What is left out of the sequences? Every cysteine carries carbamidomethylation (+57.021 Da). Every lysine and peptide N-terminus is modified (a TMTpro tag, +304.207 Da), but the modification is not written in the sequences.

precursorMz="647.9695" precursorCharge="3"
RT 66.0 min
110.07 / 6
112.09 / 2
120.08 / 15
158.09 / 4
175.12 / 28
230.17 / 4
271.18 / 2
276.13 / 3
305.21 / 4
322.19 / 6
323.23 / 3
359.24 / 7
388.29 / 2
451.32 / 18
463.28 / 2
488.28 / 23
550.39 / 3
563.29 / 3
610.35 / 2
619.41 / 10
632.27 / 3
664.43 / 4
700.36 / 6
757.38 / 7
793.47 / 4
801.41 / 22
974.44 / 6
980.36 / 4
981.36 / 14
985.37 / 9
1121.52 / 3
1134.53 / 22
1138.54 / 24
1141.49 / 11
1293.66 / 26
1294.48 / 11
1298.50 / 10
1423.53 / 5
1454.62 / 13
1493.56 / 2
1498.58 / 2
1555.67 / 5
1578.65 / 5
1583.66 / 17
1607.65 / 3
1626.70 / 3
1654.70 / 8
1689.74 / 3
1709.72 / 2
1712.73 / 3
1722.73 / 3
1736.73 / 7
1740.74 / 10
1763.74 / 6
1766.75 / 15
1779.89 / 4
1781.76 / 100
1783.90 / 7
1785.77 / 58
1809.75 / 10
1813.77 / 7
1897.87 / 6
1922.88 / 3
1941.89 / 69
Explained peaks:
112.09  Imm-R-NH3
120.08  Imm-F
158.09  y1-NH3
175.12  y1
271.18  y2-NH3
305.21  cleaved tag
359.24  y3
463.28  b2
488.28  y4
610.35  b3
700.36  y6
801.41  y7
1141.49  b7
1454.62  b10
1555.67  a11
1583.66  b11
1626.70  a12
1654.70  b12
1941.89  prec
Suggested sequence: GTFCSFDTPDEAIR and a sodium ion in place of a proton (+21.982 Da), position not fixed by the fragments
Match confidence: highly likely, 90%
Competing matches: none
Protein match: 4-aminobutyrate aminotransferase, mitochondrial (Abat, P50554); Location: 437-450; Protein's organism: Rattus norvegicus; Neutral mass: 1940.887 Da

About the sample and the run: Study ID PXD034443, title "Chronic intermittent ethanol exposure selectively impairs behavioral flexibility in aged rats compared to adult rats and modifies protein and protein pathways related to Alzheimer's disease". The origin of the sample is Rattus norvegicus. Recorded for this sample: material: hippocampus; time: young adult (8 weeks old at start); tmt mix: ethanol gavage and water gavage rats; fraction: 18. Peptides were produced with trypsin as the protease. Source instrument: Q Exactive HF.